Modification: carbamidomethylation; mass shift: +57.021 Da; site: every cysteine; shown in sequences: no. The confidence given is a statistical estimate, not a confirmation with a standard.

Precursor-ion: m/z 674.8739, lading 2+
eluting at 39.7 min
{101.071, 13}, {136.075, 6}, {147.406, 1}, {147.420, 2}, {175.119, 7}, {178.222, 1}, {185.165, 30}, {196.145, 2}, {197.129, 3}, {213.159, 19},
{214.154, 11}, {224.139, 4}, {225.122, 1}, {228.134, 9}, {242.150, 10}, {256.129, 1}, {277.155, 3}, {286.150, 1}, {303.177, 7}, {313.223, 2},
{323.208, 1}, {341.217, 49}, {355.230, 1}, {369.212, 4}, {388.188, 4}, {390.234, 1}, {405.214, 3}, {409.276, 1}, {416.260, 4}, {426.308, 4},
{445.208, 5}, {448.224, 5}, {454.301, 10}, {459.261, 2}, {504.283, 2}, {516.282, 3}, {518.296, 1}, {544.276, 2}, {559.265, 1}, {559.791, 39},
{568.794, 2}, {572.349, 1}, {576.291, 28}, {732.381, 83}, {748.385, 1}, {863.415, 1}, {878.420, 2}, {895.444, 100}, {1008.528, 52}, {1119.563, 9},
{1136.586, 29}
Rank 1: LVQLYGVCIQR (confidence 99%)
Modifications: only the fixed ones | Mass error: -0.0 ppm | Intensity explained: 86% | Cleavages seen: 8 of 10 | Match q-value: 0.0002 | Precursor neutral mass: 1347.733 Da | Residues whose order the peaks leave open: L1-V2, G6-V7
Assignments:
y1: 175.119
y2: 303.177
y3: 416.260
y4: 576.291
y6: 732.381
y7: 895.444
y7^2+: 448.224
y8: 1008.528
y9: 1136.586
y9^2+: 568.794
b2: 213.159
b3: 341.217
b4: 454.301
y2-NH3: 286.150
y4-NH3: 559.265
y7-NH3: 878.420
y9-NH3: 1119.563
b3-H2O: 323.208
a2: 185.165
a3: 313.223
a4: 426.308
int(QL-CO): 214.154
int(VQ): 228.134
int(QL): 242.150
int(LY): 277.155
int(QLY): 405.214
int(VQLY): 504.283
imm(Q): 101.071
imm(Y): 136.075

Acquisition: Recorded for this sample: run type: standard; material: synthetic tryptic peptide pool. Instrument = Orbitrap Fusion ETD; fragmentation = HCD. Source: synthetic peptides.